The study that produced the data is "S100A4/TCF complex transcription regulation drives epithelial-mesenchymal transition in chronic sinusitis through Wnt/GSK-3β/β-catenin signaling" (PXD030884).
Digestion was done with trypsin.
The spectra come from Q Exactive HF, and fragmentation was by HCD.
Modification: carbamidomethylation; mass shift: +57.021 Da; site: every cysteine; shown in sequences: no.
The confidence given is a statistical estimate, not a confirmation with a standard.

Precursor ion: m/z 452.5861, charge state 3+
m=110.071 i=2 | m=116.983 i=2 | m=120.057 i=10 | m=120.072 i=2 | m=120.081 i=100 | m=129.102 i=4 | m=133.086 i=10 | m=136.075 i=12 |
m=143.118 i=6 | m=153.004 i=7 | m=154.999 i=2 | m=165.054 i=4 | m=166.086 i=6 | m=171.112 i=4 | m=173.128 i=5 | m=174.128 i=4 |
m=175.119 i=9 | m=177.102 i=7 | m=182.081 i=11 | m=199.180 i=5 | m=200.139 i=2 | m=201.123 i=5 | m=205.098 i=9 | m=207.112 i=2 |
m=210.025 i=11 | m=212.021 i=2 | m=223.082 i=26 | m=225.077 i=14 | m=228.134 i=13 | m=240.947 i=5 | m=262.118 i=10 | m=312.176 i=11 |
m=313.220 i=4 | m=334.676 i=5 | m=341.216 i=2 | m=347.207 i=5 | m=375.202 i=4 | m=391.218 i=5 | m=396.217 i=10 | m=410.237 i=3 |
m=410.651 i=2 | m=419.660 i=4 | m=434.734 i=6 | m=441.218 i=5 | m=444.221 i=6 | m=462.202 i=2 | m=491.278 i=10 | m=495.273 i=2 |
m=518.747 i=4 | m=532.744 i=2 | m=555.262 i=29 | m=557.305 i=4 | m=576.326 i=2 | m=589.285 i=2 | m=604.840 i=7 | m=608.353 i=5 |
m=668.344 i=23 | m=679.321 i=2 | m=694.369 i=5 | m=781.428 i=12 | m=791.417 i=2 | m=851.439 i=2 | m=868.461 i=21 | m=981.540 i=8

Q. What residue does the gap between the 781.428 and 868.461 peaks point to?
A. A difference of 87.033 is observed; it matches serine (S), residue mass 87.032.

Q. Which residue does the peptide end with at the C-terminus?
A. Arginine, written R.

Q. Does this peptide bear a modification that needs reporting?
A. No reportable modification.

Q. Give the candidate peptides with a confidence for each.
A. FGGILSLINEHR [secure, 99%]

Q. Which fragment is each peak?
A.
mz,ion
110.071,immonium H
120.081,immonium F
143.118,GI-CO internal
171.112,GI internal
173.128,LS-CO internal
175.119,y1
177.102,a2
200.139,IN-CO internal
201.123,LS internal
205.098,b2
228.134,IN internal
262.118,b3
312.176,y2
334.676,y5 2+
341.216,LIN internal
347.207,a4
375.202,b4
391.218,y6 2+
434.734,y7 2+
441.218,y3
491.278,y8 2+
555.262,y4
557.305,b6-H2O
576.326,y10 2+
604.840,y11 2+
668.344,y5
781.428,y6
851.439,y7-NH3
868.461,y7
981.540,y8